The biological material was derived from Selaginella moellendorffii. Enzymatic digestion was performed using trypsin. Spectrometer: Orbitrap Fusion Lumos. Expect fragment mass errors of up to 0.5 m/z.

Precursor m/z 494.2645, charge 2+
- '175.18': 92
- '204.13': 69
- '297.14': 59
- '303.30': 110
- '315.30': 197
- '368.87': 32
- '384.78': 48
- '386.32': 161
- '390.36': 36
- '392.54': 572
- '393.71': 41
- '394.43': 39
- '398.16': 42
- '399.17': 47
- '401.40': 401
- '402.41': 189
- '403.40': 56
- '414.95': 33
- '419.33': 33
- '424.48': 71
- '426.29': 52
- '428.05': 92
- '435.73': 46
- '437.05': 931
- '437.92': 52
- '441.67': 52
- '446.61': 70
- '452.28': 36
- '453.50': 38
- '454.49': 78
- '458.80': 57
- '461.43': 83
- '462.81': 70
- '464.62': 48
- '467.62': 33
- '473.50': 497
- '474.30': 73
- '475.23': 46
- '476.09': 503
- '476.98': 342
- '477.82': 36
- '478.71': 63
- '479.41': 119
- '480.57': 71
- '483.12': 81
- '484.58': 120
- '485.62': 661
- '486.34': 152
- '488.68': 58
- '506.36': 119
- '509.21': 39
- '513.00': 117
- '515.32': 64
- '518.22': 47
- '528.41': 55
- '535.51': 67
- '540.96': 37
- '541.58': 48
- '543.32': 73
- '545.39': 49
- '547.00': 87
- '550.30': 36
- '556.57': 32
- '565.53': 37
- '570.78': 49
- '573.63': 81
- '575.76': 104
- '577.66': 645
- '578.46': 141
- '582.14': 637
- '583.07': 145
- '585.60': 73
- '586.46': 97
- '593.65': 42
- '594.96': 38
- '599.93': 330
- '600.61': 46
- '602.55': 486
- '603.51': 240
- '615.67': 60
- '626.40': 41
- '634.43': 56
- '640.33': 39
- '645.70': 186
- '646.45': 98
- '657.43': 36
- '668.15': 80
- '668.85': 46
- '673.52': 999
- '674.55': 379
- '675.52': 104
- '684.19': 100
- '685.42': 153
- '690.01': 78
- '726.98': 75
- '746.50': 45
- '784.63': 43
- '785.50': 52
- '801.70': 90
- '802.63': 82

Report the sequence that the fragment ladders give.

Since the precursor at m/z 494.2645 has charge 2+, its neutral mass is 986.514 Da.

y ions read from the C-terminal end; the starting point is water plus a proton (19.018):
y1 175.18: +156.16 = R
y2 303.30: +128.12 = K/Q
y3 402.41: +99.11 = V
y4 473.50: +71.09 = A
y5 602.55: +129.05 = E
y6 673.52: +70.97 = A
y7 801.70: +128.18 = K/Q
From: last y ion; to: whole peptide (MH+); difference: 185.82 = a gap, perhaps W, or A + D, or E + G, or S + V

Stepping through the b ions from the N-terminus, beginning from a proton (1.007):
b? 315.30: +314.29 = a gap, perhaps K/Q + W
b? 386.32: +71.02 = A
b? 515.32: +129.00 = E
b? 586.46: +71.14 = A
b? 685.42: +98.96 = V
From the final b ion to the full peptide (MH+, water subtracted): 284.09 = a gap, perhaps F + H, or H + M(+15.99), or K/Q + R

Sequence with mass gaps: [185.82](K/Q)AEAV(K/Q)R.

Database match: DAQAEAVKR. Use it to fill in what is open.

185.82 Da is DA, whose residues add up to 186.064.
Peptide mass: 986.515 Da (calculated).

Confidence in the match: 99%
Fragment assignments: 175.18 -> y1; 303.30 -> y2; 315.30 -> b3; 386.32 -> b4; 401.40 -> y7++; 402.41 -> y3; 403.40 -> y3 M+1; 437.05 -> y8++; 473.50 -> y4; 474.30 -> y4 M+1; 485.62 -> precursor-H2O++; 515.32 -> b5; 586.46 -> b6; 602.55 -> y5; 603.51 -> y5 M+1; 673.52 -> y6; 674.55 -> y6 M+1; 685.42 -> b7; 801.70 -> y7